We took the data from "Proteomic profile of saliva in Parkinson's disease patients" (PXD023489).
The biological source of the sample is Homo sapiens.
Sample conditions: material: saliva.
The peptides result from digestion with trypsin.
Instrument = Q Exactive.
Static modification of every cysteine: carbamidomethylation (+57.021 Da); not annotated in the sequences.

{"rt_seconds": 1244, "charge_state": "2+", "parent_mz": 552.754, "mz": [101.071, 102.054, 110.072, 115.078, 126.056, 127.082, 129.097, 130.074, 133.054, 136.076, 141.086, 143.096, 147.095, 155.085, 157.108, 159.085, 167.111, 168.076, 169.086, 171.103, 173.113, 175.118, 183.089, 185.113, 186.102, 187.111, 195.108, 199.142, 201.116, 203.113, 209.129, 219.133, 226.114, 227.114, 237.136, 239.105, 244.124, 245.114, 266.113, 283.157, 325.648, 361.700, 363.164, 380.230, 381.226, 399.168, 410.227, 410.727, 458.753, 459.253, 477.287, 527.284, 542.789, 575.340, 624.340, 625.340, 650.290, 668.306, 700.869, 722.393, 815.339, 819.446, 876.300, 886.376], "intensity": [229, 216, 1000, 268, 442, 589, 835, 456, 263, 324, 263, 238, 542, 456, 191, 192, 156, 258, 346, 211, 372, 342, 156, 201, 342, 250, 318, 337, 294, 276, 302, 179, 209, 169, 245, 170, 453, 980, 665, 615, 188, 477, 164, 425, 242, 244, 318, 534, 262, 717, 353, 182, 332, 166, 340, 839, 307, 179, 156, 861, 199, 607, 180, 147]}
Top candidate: HVGTEGSM[Oxidation]ATV, toss-up
Measured neutral mass: 1103.493 Da
Marked peaks: 219.133 y2, 237.136 b2, 668.306 b7, 815.339 b8, 886.376 b9, 650.290 b7-H2O, 325.648 b7-H2O++, 399.168 b8-H2O++, 102.054 imm E, 110.072 imm H